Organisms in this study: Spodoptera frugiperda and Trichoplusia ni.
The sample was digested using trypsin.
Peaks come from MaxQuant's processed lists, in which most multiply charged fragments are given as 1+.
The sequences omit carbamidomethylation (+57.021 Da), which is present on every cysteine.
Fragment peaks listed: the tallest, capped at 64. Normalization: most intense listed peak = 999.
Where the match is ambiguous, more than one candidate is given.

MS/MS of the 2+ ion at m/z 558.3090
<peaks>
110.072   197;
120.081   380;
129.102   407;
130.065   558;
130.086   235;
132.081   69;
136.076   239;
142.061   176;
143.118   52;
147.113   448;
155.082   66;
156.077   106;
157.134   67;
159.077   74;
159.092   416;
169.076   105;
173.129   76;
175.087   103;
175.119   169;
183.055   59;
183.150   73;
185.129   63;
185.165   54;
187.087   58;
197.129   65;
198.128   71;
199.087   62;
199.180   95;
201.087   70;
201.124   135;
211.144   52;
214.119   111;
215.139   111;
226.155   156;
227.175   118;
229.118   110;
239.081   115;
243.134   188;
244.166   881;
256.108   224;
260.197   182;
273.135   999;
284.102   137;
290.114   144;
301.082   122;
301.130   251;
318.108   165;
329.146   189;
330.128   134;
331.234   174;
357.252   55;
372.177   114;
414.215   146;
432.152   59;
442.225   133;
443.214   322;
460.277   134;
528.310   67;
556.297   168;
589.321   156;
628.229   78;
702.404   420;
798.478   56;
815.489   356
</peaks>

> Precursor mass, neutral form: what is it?
M = (m/z − 1.00728) × 2 = 1114.603 Da.

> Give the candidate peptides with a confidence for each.
NWILEEAIK [0.99]

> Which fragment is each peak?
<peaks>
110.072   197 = ?;
120.081   380 = ?;
129.102   407 = y1-H2O;
130.065   558 = ?;
130.086   235 = y1-NH3;
132.081   69 = ?;
136.076   239 = ?;
142.061   176 = ?;
143.118   52 = ?;
147.113   448 = y1;
155.082   66 = ?;
156.077   106 = ?;
157.134   67 = ?;
159.077   74 = ?;
159.092   416 = W immonium;
169.076   105 = ?;
173.129   76 = ?;
175.087   103 = ?;
175.119   169 = ?;
183.055   59 = ?;
183.150   73 = ?;
185.129   63 = ?;
185.165   54 = ?;
187.087   58 = ?;
197.129   65 = ?;
198.128   71 = ?;
199.087   62 = ?;
199.180   95 = ?;
201.087   70 = ?;
201.124   135 = ?;
211.144   52 = ?;
214.119   111 = ?;
215.139   111 = ?;
226.155   156 = ?;
227.175   118 = ?;
229.118   110 = ?;
239.081   115 = ?;
243.134   188 = ?;
244.166   881 = ?;
256.108   224 = ?;
260.197   182 = y2;
273.135   999 = a2;
284.102   137 = b2-NH3;
290.114   144 = ?;
301.082   122 = ?;
301.130   251 = b2;
318.108   165 = ?;
329.146   189 = ?;
330.128   134 = internal EEA;
331.234   174 = y3;
357.252   55 = ?;
372.177   114 = internal LEE;
414.215   146 = b3;
432.152   59 = ?;
442.225   133 = ?;
443.214   322 = internal LEEA;
460.277   134 = y4;
528.310   67 = ?;
556.297   168 = ?;
589.321   156 = y5;
628.229   78 = ?;
702.404   420 = y6;
798.478   56 = ?;
815.489   356 = y7
</peaks>

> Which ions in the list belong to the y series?
y1, y2, y3, y4, y5, y6 and y7.